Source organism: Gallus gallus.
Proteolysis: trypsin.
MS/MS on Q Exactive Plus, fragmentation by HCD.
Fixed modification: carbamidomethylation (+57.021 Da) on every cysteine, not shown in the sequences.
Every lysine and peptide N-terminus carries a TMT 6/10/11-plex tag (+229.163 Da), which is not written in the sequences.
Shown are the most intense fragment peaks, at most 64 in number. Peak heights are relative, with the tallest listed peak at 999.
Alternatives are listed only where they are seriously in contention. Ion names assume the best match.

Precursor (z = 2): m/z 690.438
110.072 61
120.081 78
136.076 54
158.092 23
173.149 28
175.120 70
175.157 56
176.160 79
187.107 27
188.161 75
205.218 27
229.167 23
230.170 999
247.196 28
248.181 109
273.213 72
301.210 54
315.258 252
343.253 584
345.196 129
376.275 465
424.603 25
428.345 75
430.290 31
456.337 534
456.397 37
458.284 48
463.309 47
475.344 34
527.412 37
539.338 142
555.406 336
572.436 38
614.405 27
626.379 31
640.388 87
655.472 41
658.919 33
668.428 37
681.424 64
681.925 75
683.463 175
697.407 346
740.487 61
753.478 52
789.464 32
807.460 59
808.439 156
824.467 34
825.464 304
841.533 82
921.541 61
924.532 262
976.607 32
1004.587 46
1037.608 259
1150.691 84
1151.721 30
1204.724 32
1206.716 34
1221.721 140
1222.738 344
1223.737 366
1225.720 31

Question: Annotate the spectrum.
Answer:
376.275  y1 +K
539.338  y2 +Y
640.388  y3 +T
697.407  y4 +G
825.464  y5 +Q
924.532  y6 +V
1037.608  y7 +L
343.253  b1 +L
456.337  b2 +L
555.406  b3 +V
683.463  b4 +Q
740.487  b5 +G
841.533  b6 +T
1004.587  b7 +Y
807.460  y5-H2O
808.439  y5-NH3
315.258  a1
428.345  a2
527.412  a3
655.472  a4
976.607  a7
681.424  parent-H2O(2+)
681.925  parent-NH3(2+)
136.076  Imm-Y
230.170  cleaved tag

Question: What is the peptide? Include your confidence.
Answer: LLVQGTYK
Confidence: 99%

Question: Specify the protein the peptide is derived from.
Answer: Carboxypeptidase D (CPD, A0A8V1AK78), residues 814 to 821.

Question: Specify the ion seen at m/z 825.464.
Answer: The annotation at m/z 825.464 is y5, which stands for the last 5 residues (QGTYK), charge 1+.

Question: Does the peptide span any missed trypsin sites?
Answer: No site was missed.